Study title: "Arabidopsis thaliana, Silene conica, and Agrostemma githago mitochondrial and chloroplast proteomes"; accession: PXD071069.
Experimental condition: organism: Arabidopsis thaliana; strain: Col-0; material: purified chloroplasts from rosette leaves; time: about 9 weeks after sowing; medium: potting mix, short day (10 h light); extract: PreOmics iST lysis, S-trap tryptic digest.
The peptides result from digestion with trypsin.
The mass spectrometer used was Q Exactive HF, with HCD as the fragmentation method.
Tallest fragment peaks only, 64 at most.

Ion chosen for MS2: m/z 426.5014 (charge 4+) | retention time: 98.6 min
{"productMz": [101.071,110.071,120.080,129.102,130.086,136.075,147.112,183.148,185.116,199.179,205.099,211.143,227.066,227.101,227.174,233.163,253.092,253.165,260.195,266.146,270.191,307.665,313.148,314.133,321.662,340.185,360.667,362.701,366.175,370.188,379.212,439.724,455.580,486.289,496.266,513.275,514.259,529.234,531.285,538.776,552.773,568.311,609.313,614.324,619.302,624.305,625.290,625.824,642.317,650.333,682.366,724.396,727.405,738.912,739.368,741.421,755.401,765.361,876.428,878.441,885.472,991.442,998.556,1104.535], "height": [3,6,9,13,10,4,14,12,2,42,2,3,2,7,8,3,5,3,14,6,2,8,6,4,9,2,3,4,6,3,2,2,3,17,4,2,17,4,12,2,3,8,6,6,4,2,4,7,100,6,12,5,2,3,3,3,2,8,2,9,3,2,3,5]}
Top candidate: LLILDHIQRDPELK, 99%
Mods: none; Molecular formula: C77H131N21O22; Mass error: -0.7 ppm; Matched intensity: 36%; Bond coverage: 10 of 13; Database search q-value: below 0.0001; Measured neutral mass: 1701.976 Da; Residues whose order the peaks leave open: R9-D10, P11-E12
Marked peaks:
immonium Q	101.071
immonium H	110.071
y1-18	129.102
y1-17	130.086
y1	147.112
a2	199.179
b2	227.174
y2	260.195
int PEL	340.185
int LDH	366.175
y6^2	379.212
y4	486.289
int IQRD	513.275
y9^2	568.311
y10^2	625.824
y11^2	682.366
y12^2	738.912
y7	885.472
y8	998.556